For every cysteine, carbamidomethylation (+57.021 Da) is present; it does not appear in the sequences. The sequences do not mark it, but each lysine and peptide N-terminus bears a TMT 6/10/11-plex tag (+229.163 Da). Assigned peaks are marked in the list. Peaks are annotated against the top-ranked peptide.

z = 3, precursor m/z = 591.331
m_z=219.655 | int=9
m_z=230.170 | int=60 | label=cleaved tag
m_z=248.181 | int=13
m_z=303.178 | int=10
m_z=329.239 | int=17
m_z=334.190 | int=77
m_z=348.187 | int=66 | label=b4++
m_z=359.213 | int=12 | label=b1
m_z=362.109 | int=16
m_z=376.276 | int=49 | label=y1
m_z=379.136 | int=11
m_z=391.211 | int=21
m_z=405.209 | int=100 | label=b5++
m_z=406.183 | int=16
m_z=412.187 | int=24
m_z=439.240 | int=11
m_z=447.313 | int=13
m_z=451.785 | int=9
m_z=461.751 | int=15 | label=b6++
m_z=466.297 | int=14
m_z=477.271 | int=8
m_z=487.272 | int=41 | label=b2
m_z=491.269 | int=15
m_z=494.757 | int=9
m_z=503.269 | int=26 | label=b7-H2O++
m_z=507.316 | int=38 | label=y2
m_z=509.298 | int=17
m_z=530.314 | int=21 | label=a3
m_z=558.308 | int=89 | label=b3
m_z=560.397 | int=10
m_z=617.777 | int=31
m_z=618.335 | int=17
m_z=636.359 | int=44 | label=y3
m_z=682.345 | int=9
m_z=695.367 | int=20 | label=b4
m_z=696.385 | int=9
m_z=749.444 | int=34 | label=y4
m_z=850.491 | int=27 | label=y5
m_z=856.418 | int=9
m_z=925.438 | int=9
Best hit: EQAHNLTIEMK
Conf.: 0.99
Modifications: only the fixed ones
Chemical formula: C71[13C]8H132N18[15N]2O23S
Matched intensity: 61%
Source protein: Uveal autoantigen with coiled-coil domains and ankyrin repeats (UACA, Q9BZF9)
Residues: 731-741

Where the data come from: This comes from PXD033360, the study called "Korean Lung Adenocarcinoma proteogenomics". Species: Homo sapiens. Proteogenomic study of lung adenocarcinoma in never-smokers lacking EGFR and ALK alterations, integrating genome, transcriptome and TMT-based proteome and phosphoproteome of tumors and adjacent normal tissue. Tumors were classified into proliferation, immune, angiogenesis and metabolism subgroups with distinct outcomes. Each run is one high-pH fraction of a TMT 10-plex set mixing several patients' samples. Recorded for this sample: material: lung tissue; clinical group: never-smoker lung adenocarcinoma without EGFR or ALK alteration; extract: tryptic peptides, high-pH reversed-phase fraction, global proteome; fraction: 10. The digesting enzyme was trypsin. The instrument in this experiment was Q Exactive; ions were fragmented by HCD.